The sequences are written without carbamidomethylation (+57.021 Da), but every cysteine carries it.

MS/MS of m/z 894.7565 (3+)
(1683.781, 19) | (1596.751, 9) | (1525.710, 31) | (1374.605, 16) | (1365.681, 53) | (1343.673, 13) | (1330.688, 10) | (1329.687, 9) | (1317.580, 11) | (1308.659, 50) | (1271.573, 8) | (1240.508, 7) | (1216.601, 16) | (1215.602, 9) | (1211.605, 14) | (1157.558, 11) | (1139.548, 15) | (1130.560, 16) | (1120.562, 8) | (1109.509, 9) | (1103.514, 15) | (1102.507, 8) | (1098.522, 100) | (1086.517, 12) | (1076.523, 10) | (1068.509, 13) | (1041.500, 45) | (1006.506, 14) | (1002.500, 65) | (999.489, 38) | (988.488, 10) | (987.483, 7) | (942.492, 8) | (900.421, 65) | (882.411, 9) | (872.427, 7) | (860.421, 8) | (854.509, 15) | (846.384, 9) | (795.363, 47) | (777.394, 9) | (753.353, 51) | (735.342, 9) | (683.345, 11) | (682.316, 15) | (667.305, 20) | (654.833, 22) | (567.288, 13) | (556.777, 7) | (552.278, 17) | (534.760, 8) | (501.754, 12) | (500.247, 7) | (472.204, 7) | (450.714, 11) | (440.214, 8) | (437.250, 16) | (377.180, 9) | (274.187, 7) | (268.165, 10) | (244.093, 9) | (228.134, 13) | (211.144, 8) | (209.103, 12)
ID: AHTSAVDAFVSACGPLGFVQDDYVR - very high
Formula: C118H176N32O38S | Monoisotopic mass: 2681.2544 Da | Bond coverage: 18 of 24
Fragment ions:
  209.103 b2
  211.144 internal-PL
  228.134 internal-VQ
  244.093 internal-QD
  268.165 internal-GPL
  274.187 y2
  377.180 b8++
  437.250 y3
  450.714 b9++
  500.247 b10++
  534.760 b11-H2O++
  552.278 y4
  567.288 b6
  654.833 y11++
  667.305 y5
  682.316 b7
  683.345 y12++
  735.342 b8-H2O
  753.353 b8
  795.363 y6
  872.427 a9
  882.411 b9-H2O
  900.421 b9
  999.489 b10
  1041.500 y8
  1068.509 b11-H2O
  1086.517 b11
  1098.522 y9
  1139.548 b12-H2O
  1157.558 b12
  1211.605 y10
  1308.659 y11
  1317.580 b13
  1365.681 y12
  1374.605 b14
  1525.710 y13
  1596.751 y14
  1683.781 y15

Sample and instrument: In terms of species, the sample is from Cupriavidus necator H16. Recorded for this sample: strain: H16 (DSM 428); genome: GCA_000009285.2; material: whole cells; setting: chemostat steady state; medium: minimal medium, ammonium limitation (fructose carbon source); dilution rate: 0.20 per hour. Proteins were subjected to digestion with trypsin. Data were collected with HCD fragmentation on Q Exactive HF.